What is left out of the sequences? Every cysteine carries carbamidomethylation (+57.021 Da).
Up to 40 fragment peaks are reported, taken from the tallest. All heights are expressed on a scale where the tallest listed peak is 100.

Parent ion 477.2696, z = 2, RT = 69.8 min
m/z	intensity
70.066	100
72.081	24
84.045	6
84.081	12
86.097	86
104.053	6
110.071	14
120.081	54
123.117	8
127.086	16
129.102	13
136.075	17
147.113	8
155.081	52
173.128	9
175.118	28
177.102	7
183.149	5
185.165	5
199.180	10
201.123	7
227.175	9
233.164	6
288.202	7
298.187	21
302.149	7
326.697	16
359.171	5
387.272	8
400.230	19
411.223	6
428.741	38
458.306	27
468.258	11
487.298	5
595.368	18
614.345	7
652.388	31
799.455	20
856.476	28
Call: PGFGHAVLR (0.99)
Molecular formula: C44H68N14O10
Monoisotopic mass: 952.5243 Da
Intensity explained: 81%
Bond coverage: 8 of 8
Measured neutral mass: 952.525 Da
Termini: one end was not made by the enzyme
Fragment ions: 70.066 (imm(P)); 86.097 (imm(L/I)); 120.081 (imm(F)); 155.081 (b2); 428.741 (y8(2+)); 652.388 (y6); 175.118 (y1); 856.476 (y8); 458.306 (y4); 72.081 (imm(V)); 298.187 (y5(2+)); 799.455 (y7); 400.230 (y7(2+)); 595.368 (y5); 127.086 (a2); 326.697 (y6(2+)); 110.071 (imm(H)); 468.258 (precursor-H2O(2+)); 387.272 (y3); 302.149 (b3); 288.202 (y2); 359.171 (b4)

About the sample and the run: Digestion of the proteins employed trypsin. Acquisition details: instrument Q Exactive HF-X, fragmentation HCD.